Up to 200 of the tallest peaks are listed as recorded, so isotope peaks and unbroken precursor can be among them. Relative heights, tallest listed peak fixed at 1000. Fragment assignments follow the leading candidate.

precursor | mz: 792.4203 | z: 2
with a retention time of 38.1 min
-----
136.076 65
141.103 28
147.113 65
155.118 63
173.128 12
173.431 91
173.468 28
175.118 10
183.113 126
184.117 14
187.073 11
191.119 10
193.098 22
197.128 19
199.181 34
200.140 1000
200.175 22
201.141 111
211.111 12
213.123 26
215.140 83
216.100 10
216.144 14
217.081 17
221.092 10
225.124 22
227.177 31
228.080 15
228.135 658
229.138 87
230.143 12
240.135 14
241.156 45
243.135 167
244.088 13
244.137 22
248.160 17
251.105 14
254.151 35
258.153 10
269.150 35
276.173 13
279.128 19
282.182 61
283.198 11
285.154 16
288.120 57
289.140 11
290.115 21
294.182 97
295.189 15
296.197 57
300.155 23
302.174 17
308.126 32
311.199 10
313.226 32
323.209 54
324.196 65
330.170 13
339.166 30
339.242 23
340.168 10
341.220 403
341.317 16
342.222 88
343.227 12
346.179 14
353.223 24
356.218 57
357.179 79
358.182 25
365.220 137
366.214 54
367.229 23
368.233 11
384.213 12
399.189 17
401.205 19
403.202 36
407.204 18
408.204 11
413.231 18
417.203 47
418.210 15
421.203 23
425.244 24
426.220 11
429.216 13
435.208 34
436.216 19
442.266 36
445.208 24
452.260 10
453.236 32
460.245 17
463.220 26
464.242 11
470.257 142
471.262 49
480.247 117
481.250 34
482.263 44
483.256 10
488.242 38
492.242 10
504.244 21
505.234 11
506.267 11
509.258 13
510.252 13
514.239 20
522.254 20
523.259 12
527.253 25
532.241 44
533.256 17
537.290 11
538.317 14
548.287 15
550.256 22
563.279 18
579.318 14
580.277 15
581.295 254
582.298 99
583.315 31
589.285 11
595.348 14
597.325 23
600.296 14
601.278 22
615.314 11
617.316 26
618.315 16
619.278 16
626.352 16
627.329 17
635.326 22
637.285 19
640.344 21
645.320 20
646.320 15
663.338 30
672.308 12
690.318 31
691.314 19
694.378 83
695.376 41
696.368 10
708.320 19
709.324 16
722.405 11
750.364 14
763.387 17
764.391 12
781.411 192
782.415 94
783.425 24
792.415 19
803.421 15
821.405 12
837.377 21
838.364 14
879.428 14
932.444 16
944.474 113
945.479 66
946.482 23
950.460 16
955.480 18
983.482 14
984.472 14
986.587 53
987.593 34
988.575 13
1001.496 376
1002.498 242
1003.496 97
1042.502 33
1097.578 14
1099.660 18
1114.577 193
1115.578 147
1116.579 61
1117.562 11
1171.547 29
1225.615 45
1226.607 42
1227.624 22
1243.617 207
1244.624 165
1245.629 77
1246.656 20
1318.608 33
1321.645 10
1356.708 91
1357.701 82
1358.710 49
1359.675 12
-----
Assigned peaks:
* 136.076 = imm. Y
* 147.113 = y1
* 187.073 = internal DA
* 193.098 = internal GY-CO
* 197.128 = internal IT-H2O
* 199.181 = internal LI-CO
* 200.140 = a2
* 201.141 = a2 13C
* 211.111 = b2-NH3
* 215.140 = internal IT
* 216.144 = internal IT 13C
* 217.081 = internal TD
* 221.092 = internal GY
* 225.124 = internal IE-H2O
* 227.177 = internal LI
* 228.135 = b2
* 229.138 = b2 13C
* 230.143 = b2 13C2
* 243.135 = internal IE
* 244.137 = internal IE 13C
* 251.105 = internal YS
* 276.173 = y2-H2O
* 288.120 = internal TDA
* 290.115 = internal GYS-H2O
* 294.182 = y2
* 300.155 = internal ELG
* 302.174 = internal SIT
* 308.126 = internal GYS
* 313.226 = a3
* 323.209 = b3-H2O
* 324.196 = b3-NH3
* 341.220 = b3
* 342.222 = b3 13C
* 343.227 = b3 13C2
* 356.218 = internal LIE
* 365.220 = y3
* 401.205 = internal ITDA
* 442.266 = a4
* 453.236 = b4-NH3
* 463.220 = y4-NH3
* 470.257 = b4
* 471.262 = b4 13C
* 480.247 = y4
* 481.250 = y4 13C
* 492.242 = y9-H2O++
* 563.279 = y5-H2O
* 581.295 = y5
* 582.298 = y5 13C
* 694.378 = y6
* 695.376 = y6 13C
* 781.411 = y7
* 782.415 = y7 13C
* 783.425 = y7 13C2
* 944.474 = y8
* 945.479 = y8 13C
* 946.482 = y8 13C2
* 983.482 = y9-H2O
* 984.472 = y9-NH3
* 1001.496 = y9
* 1002.498 = y9 13C
* 1003.496 = y9 13C2
* 1114.577 = y10
* 1115.578 = y10 13C
* 1116.579 = y10 13C2
* 1225.615 = y11-H2O
* 1243.617 = y11
* 1244.624 = y11 13C
* 1245.629 = y11 13C2
* 1356.708 = y12
* 1357.701 = y12 13C
* 1358.710 = y12 13C2
Best hit: NLIELGYSITDAFK, probability 99%
Mods: none; Elemental formula: C73H114N16O23; Mass error: +1.1 ppm; Matched intensity: 71%; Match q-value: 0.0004; Protein match: N-acetylglucosamine-6-phosphate deacetylase (nagA, D5RCG4); Protein's organism: Fusobacterium nucleatum; Order taken from the database: N1-L2

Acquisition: The sample analysed here came from Fusobacterium nucleatum subsp. nucleatum ATCC 23726. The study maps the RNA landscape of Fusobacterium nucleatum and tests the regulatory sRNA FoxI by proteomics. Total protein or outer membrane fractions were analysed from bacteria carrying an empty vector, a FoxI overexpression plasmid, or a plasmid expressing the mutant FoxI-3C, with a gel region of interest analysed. Proteins alkylated, acetone precipitated and trypsin digested; peptides desalted and analysed by nano LC-MS/MS on an Orbitrap Fusion with PicoView ion source. Recorded for this sample: strain: ATCC 23726. enzyme=trypsin. These are HCD spectra acquired on Orbitrap Fusion.